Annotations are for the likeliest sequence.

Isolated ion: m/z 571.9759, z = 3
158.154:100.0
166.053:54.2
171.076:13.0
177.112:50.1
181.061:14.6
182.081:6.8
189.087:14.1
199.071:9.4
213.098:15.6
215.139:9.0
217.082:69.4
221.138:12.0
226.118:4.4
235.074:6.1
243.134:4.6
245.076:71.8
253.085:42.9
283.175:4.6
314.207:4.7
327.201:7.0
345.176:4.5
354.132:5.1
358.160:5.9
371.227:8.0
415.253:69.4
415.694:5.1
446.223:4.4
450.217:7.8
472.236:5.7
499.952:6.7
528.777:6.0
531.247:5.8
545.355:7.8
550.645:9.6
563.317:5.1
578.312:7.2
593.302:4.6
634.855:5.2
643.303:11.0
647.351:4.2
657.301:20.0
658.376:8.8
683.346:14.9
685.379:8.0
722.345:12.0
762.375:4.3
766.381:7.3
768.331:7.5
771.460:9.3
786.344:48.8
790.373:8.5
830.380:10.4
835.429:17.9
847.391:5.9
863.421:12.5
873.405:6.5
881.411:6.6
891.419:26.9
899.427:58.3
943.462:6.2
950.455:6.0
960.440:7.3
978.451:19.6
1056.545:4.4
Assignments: [(189.087, "a2"), (199.071, "b2-H2O"), (213.098, "y2"), (217.082, "b2"), (314.207, "int TLV"), (345.176, "b3"), (415.694, "y8(2+)"), (446.223, "b4"), (472.236, "y9(2+)"), (499.952, "y14(3+)"), (528.777, "y10(2+)"), (550.645, "prec-CH4SO(3+)"), (578.312, "y11(2+)"), (634.855, "y12(2+)"), (658.376, "b6"), (683.346, "y7"), (685.379, "y13(2+)"), (766.381, "y8-CH4SO"), (771.460, "b7"), (830.380, "y8"), (943.462, "y9"), (1056.545, "y10")]
Proposed sequence: TDKTLVLLM[+15.9949]GKEGVHG, 99%
Elemental formula: C74H128N20O24S; Monoisotopic mass: 1712.9131 Da; Error: -4.2 ppm; Explained intensity: 23%; Bonds covered: 9 of 15; Organism: Homo sapiens; Residues whose order the peaks leave open: T1-D2, G10-V14, H15-G16
Apparently also in the isolation window: DELERFTSM[+15.9949] (2+, m/z 572.25): y1 166.053, b2 245.076, y2 253.085, y3 354.132, b3 358.160, b5 643.303, y5 657.301, y6 786.344, b6 790.373, b7 891.419, y7 899.427, b8 978.451

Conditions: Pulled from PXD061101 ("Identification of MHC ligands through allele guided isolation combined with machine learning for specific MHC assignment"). Organism: Homo sapiens. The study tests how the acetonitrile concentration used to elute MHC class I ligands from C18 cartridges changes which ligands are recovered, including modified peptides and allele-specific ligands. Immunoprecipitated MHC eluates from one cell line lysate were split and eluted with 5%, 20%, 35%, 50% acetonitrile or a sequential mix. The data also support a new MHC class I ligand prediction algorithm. Recorded for this sample: strain: LP-1; material: cell line MHC class I immunopeptides; extract: sequential acetonitrile elution (mix). These peptides were analyzed without prior protease digestion. Acquisition details: instrument Q Exactive, fragmentation HCD.